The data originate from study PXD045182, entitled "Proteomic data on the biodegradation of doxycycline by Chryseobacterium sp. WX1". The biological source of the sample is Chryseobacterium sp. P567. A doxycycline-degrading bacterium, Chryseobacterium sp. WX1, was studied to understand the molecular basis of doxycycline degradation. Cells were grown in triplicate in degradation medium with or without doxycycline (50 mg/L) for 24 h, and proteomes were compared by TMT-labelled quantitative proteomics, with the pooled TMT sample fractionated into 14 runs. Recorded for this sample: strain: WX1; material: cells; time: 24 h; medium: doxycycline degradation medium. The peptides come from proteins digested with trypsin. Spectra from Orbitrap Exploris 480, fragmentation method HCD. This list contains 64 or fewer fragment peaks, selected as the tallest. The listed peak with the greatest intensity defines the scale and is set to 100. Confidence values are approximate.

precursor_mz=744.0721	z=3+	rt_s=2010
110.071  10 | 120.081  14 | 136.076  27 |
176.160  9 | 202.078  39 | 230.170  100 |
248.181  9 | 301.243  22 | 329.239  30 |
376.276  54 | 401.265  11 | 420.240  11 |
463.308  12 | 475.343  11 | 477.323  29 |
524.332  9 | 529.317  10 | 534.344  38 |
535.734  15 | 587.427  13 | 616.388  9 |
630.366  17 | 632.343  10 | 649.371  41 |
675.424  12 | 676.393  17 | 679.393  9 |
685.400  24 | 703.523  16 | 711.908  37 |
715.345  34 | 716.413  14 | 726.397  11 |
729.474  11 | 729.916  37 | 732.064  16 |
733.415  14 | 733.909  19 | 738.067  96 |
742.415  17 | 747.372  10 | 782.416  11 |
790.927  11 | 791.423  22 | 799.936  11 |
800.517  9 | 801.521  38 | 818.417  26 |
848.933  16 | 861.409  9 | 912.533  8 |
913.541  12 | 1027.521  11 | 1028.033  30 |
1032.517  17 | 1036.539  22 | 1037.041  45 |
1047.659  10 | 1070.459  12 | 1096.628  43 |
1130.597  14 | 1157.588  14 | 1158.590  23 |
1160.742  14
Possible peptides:
- [+229.1629]-K[+229.1629]VDFVIPGNDDASK[+229.1629] with a calcium ion in place of two protons (+37.947 Da) (unlocalised)	0.90
Measured neutral mass: 2229.194 Da
Fragment ions: tag ion (230.17); parent-H2O+++ (738.07); y1+ (376.28); y4+ (649.37); b3+ (801.52); y3+ (534.34); y11++ (715.35); b10++ (791.42); b11++ (848.93); y8++ (535.73); Imm-F (120.08); b6+ (1160.74); b1+ (587.43); y2+ (463.31); y8+ (1070.46); b3++ (401.27); b10-H2O++ (782.42); b5+ (1047.66); y4-NH3+ (632.34); b5++ (524.33)